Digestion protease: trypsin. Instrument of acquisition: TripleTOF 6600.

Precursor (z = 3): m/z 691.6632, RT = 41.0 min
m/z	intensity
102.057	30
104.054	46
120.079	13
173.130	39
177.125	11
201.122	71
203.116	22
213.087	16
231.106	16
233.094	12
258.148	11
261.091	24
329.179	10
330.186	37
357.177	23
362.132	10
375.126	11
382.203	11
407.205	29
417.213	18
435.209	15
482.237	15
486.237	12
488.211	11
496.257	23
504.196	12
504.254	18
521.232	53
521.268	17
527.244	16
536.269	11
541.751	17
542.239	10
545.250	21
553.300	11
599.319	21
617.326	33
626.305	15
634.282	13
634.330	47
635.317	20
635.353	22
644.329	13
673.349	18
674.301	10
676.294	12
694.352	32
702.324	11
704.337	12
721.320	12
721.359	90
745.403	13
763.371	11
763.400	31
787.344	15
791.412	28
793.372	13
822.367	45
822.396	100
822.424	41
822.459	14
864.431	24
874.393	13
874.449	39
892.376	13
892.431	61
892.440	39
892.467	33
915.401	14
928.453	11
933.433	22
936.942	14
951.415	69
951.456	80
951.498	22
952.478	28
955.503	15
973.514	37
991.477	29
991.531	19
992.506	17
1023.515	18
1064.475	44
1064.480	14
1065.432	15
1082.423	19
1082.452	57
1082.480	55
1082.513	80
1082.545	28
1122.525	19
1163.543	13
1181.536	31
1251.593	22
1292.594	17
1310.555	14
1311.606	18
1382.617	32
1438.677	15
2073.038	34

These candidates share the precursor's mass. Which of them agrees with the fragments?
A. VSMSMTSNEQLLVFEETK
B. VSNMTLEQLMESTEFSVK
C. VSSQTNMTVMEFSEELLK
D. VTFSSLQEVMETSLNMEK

The answer is D, VTFSSLQEVMETSLNMEK. Matched b and y ions stand at 0 for A, 0 for B, 0 for C and 14 for D.

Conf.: 0.99
Peak labels: [(822.40, "y7+"), (721.36, "y6+"), (951.46, "y8+"), (201.12, "b2+"), (1082.48, "y9+"), (521.23, "y4+"), (634.33, "y5+"), (104.05, "imm M"), (1064.48, "y9-H2O+"), (173.13, "a2+"), (892.44, "b8+"), (973.51, "b9-H2O+"), (330.19, "b3-H2O+"), (617.33, "b6-H2O+"), (763.40, "b7+"), (1181.54, "y10+"), (261.09, "internal ME"), (357.18, "internal QEV"), (1251.59, "b11+"), (933.43, "y8-H2O+"), (417.21, "b4-H2O+"), (504.25, "b5-H2O+"), (1292.59, "y11-H2O+"), (541.75, "y9++"), (1438.68, "y12+"), (936.94, "y16++"), (120.08, "imm F"), (1163.54, "y10-H2O+"), (233.09, "internal ME-CO"), (704.34, "y6-NH3+"), (258.15, "y2-H2O+")]